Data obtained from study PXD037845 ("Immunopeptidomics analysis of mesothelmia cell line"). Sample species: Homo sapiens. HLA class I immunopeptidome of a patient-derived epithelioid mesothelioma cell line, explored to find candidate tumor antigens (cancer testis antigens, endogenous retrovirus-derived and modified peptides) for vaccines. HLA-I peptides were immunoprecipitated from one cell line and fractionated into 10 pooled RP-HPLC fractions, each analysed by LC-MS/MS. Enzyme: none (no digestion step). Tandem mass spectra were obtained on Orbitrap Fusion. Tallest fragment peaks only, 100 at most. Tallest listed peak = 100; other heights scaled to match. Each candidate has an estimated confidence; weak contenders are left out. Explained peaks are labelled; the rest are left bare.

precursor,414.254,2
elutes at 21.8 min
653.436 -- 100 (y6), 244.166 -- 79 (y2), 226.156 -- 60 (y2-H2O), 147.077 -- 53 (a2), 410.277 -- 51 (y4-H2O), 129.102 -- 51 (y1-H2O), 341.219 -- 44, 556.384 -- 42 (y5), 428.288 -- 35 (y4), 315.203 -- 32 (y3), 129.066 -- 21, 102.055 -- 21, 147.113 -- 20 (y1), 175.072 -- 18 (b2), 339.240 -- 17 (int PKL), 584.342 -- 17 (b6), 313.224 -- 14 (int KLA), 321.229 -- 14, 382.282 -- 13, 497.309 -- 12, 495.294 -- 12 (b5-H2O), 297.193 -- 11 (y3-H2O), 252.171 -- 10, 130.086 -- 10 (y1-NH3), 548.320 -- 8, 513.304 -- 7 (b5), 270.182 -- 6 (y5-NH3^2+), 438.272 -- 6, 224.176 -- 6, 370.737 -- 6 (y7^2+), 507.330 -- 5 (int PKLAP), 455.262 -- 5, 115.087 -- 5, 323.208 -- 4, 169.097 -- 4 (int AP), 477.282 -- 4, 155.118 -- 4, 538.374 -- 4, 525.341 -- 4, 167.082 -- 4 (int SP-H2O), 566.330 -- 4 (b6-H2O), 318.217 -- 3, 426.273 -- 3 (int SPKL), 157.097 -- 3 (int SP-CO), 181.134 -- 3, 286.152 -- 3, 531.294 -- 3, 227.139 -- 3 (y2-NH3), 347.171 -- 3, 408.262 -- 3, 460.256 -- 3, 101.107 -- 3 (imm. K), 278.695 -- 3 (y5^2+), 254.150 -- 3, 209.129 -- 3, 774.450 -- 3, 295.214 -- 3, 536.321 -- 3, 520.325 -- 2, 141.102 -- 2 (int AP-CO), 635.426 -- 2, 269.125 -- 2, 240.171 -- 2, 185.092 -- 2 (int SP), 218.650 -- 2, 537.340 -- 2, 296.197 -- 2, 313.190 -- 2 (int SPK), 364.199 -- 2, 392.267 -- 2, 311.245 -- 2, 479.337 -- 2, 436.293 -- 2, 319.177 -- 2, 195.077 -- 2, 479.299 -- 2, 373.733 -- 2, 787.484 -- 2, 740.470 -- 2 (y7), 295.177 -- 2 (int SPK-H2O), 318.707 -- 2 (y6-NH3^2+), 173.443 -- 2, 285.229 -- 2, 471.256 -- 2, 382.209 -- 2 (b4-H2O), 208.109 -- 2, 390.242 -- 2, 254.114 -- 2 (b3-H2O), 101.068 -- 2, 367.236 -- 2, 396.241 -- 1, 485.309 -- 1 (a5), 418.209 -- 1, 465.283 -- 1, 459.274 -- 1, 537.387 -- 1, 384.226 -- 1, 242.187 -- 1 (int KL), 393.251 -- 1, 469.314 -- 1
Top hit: SSPKLAPK, probability 99%
Modifications: none; Chemical formula: C37H66N10O11; Theoretical neutral mass: 826.4913 Da; Intensity explained: 72%; Backbone bonds with an ion: 7 of 7; Measured neutral mass: 826.493 Da; Residues the ladder does not order: none